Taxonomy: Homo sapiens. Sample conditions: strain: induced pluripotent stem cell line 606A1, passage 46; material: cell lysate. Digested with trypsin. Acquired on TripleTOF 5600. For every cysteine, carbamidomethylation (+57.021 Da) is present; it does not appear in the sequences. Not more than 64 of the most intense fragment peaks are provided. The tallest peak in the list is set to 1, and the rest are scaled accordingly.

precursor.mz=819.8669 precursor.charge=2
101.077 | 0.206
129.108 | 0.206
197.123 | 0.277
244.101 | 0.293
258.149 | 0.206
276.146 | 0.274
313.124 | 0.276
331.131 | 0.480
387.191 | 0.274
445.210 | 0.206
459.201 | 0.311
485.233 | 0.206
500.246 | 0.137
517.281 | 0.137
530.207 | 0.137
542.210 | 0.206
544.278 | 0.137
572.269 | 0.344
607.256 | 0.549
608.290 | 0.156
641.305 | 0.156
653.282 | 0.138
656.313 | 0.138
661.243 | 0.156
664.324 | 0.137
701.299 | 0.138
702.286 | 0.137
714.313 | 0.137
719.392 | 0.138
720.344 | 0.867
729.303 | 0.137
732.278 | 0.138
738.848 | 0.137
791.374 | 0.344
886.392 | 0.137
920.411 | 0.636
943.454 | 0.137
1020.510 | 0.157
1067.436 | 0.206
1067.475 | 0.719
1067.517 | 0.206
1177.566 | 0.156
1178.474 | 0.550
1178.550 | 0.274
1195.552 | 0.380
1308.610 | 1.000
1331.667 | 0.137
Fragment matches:
- 258.149: y2-H2O
- 331.131: b3
- 387.191: y3-H2O
- 572.269: b5
- 607.256: y5
- 720.344: y6
- 791.374: y7
- 920.411: y8
- 1067.475: y9
- 1195.552: y10
- 1308.610: y11
Top hit: DSQLQFEAISDEEK (99%)
Mods: none; Error: -13.9 ppm; Bond coverage: 7 of 13; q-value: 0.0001; From protein: DNA primase large subunit (PRIM2, P49643); Protein's organism: Homo sapiens; Order not shown by the fragments: D1-Q3, S10-K14